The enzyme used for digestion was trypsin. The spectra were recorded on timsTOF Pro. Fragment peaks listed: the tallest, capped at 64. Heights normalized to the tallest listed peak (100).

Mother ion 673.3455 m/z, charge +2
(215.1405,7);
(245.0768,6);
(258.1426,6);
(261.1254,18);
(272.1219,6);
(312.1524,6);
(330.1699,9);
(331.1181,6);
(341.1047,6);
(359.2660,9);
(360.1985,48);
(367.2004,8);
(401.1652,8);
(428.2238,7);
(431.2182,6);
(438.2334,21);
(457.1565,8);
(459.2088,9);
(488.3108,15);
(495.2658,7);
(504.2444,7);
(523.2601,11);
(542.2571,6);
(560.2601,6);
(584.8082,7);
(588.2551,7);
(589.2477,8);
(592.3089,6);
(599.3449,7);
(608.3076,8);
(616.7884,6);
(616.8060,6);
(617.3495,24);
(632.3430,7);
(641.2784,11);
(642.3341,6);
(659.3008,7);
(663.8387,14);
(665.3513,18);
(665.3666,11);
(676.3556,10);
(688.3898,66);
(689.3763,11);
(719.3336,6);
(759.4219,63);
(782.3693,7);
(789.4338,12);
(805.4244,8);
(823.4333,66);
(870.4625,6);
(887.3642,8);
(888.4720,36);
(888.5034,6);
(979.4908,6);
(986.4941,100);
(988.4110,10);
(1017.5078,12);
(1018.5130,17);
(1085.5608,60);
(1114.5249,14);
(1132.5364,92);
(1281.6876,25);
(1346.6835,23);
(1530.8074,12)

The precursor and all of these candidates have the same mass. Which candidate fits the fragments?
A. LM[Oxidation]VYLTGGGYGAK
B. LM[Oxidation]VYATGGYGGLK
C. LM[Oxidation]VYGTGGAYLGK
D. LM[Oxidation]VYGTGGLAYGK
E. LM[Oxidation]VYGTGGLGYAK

Selected: D, LM[Oxidation]VYGTGGLAYGK. Matched b and y ions: 9 for A, 7 for B, 8 for C, 11 for D and 9 for E.

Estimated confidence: 0.99
Ion assignments: 261.1254: b_2, 360.1985: b_3, 367.2004: y_3, 438.2334: y_4, 495.2658: a_4, 523.2601: b_4, 584.8082: y_12-CH4SO^2+, 616.8060: y_12^2+, 665.3666: y_7, 805.4244: y_9-H2O, 823.4333: y_9, 979.4908: b_10, 986.4941: y_10, 1085.5608: y_11
Likely also present: TLDEEAAEEIVK, charge 2, m/z 673.84; its peaks: 215.1405: b_2, 330.1699: b_3, 359.2660: y_3, 459.2088: b_4, 488.3108: y_4, 588.2551: b_5, 617.3495: y_5, 688.3898: y_6, 759.4219: y_7, 888.4720: y_8, 988.4110: b_9, 1017.5078: y_9, 1132.5364: y_10